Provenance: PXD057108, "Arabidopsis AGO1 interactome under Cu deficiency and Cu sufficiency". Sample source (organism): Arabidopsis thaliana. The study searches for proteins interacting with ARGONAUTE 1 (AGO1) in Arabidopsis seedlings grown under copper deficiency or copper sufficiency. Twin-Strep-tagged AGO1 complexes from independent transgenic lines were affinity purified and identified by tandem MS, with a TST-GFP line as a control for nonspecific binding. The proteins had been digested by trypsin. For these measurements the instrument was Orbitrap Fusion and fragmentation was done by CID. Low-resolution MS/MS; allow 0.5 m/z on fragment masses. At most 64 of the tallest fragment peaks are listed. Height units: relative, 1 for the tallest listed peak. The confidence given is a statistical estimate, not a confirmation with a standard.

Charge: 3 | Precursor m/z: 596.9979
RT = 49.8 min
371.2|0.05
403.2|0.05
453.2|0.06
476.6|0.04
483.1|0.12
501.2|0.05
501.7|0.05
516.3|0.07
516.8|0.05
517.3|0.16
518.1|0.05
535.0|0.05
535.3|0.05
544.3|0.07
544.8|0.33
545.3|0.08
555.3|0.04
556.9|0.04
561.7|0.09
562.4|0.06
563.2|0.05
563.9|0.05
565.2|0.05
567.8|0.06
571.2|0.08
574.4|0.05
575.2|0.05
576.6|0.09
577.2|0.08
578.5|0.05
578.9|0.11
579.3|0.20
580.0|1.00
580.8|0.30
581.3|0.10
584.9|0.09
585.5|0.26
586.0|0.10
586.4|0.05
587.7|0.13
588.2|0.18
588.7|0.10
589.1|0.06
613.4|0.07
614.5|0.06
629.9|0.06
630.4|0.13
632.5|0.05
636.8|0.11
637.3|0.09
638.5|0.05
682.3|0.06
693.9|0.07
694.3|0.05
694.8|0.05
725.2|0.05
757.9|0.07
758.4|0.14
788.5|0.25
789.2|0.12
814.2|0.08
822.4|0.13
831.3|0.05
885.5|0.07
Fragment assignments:
y3 +QQK: 403.2
y4 +N: 517.3
y5 +L: 630.4
y6 +Q: 758.4
b11^2+: 580.0
b12^2+ +L: 636.8
y4 13C: 518.1
Peptide: KQFGAPLAAFQLNQQK
Probability: 0.99
Competing matches: n/a
Chemical formula: C82H129N23O22 | Theoretical neutral mass: 1787.9683 Da | Precursor error: +2.0 ppm | Neutral mass: 1787.972 Da